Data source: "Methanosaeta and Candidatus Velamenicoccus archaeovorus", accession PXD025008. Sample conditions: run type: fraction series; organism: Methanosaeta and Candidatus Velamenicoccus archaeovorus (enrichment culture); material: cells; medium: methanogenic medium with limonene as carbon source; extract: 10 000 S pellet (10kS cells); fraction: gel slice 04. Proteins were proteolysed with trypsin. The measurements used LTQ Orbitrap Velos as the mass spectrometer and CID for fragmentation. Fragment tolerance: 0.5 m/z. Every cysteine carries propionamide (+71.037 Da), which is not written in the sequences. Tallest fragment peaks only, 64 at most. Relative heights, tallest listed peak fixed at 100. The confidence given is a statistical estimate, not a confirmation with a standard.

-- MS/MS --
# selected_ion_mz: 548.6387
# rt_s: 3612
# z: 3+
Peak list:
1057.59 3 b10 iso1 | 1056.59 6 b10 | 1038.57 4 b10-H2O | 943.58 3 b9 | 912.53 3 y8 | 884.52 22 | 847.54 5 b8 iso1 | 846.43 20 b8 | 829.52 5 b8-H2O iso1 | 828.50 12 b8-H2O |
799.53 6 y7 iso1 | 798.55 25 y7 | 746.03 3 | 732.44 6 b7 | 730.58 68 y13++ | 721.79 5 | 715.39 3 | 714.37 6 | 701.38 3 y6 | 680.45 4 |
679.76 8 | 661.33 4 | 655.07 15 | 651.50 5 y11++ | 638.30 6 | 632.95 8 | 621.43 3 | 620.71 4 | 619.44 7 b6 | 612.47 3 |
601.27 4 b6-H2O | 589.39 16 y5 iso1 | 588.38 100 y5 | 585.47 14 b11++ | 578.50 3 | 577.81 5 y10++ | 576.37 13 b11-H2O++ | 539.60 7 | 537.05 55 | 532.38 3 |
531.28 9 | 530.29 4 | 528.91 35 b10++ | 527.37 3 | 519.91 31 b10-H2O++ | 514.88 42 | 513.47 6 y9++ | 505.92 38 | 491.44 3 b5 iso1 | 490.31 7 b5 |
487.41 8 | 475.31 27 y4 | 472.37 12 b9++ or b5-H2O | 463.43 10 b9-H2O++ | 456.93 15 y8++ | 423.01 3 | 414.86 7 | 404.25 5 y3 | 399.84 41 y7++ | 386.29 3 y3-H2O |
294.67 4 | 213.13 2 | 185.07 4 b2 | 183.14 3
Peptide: ALTGFEINPIIAEQK
Certainty: almost certain, 99%
Alternative assignments: n/a
Modified residues: none | Elemental formula: C75H122N18O23 | Calculated mass: 1642.8930 Da | Mass error: +0.8 ppm | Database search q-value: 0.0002 | Observed mass: 1642.894 Da | Order not shown by the fragments: A1-L2, T3-G4, E13-K15